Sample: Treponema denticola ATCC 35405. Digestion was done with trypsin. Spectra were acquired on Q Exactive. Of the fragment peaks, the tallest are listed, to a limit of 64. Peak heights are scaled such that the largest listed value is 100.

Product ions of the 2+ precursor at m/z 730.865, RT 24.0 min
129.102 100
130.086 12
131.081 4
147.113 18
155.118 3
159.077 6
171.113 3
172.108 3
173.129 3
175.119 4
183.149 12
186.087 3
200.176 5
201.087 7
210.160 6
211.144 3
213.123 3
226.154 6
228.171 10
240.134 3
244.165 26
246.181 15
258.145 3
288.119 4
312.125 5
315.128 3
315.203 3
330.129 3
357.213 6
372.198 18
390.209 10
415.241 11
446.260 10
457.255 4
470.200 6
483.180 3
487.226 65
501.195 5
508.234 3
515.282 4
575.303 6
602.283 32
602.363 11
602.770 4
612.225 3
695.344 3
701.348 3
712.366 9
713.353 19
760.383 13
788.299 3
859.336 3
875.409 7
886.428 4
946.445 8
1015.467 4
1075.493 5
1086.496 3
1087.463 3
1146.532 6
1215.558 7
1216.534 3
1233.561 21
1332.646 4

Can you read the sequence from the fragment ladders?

At charge 2+, a precursor m/z of 730.865 gives a neutral mass of 1459.715 Da.

y series, reading in from the C-terminus, initial value water plus a proton (19.018):
y1 147.113: +128.095 = K
y2 246.181: +99.068 = V
y4 446.260: +200.079 = possibly A + E
y5 575.303: +129.043 = E
y7 760.383: +185.080 = possibly A + N, or G + Q
y8 875.409: +115.026 = D
y9 946.445: +71.036 = A
y10 1075.493: +129.048 = E
y11 1146.532: +71.039 = A
y12 1233.561: +87.029 = S
Step from the final y ion to the whole peptide (MH+): 227.16 = possibly K + V

The b ions, taken from the N-terminus, build up from a proton (1.007):
b2 228.171: +227.164 = possibly K + V
b3 315.203: +87.032 = S
b5 515.282: +200.079 = possibly A + E
b 701.348: +186.066 = possibly W, or A + D, or E + G
b 886.428: +185.080 = possibly A + N, or G + Q
b 1015.467: +129.039 = E
b 1086.496: +71.029 = A
b 1215.558: +129.062 = E
From the final b ion to the whole peptide (MH+ minus water): 227.15 = possibly A + R, or K + V

What the steps support is [227.164]SAEAD[185.080]EAEVK; they leave the rest open.

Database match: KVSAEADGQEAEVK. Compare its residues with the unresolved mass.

KV weighs 227.163, for the gap of 227.164.
GQ weighs 185.080, for the gap of 185.080.
The whole peptide comes to 1459.715 Da, against 1459.715 measured.

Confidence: 0.99
Fragment ions: y1-H2O (129.102); y1-NH3 (130.086); y1 (147.113); a2 (200.176); b2-H2O (210.160); b2-NH3 (211.144); b2 (228.171); int VSA-H2O (240.134); y2 (246.181); int VSA (258.145); int SAE (288.119); int GQE (315.128); b3 (315.203); int EAE (330.129); y3-H2O (357.213); y4 (446.260); b10(2+) (508.234); b5 (515.282); y5 (575.303); b7 (701.348); y7 (760.383); y8 (875.409); b9 (886.428); y9 (946.445); b10 (1015.467); y10 (1075.493); b11 (1086.496); y11 (1146.532); b12 (1215.558); y12-NH3 (1216.534); y12 (1233.561)